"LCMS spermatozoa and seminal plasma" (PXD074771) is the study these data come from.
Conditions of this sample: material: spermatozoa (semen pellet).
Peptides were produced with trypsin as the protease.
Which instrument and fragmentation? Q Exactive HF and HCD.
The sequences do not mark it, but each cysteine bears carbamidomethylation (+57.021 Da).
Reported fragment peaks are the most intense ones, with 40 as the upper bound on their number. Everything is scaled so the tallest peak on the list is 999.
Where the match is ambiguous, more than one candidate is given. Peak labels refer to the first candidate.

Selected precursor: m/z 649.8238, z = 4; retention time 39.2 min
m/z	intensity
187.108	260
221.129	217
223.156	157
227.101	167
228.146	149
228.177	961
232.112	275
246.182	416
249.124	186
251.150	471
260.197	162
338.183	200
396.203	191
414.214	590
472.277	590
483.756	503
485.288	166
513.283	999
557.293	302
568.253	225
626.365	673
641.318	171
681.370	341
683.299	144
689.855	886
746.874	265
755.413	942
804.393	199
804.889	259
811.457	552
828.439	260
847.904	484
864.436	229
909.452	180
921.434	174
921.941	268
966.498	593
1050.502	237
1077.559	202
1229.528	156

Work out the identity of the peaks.
ion	m/z
y2	246.182
y4	472.277
y7	811.457
y9	1077.559
y11²⁺	641.318
y12²⁺	689.855
y13²⁺	746.874
y14²⁺	804.393
y15²⁺	847.904
y16²⁺	921.434
b2	251.150
b3	414.214
b4	513.283
b5	626.365
b6	755.413
b3-H2O	396.203
a2	223.156
a4	485.288
EP internal	227.101
PGFHE internal	568.253
y14²⁺+i	804.889
y16²⁺+i	921.941

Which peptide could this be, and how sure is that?
1. HLYVLEFSDNPGFHEPLEPEVK | 99%

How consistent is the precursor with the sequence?
m/z calculated: 649.8234. Resulting error: +0.6 ppm.

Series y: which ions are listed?
y2, y4, y7, y9, y11, y12, y13, y14, y15 and y16.

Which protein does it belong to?
Carboxypeptidase N catalytic chain (CPN1, F6WZA8), residues 59 to 80.

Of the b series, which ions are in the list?
b2, b3, b4, b5 and b6.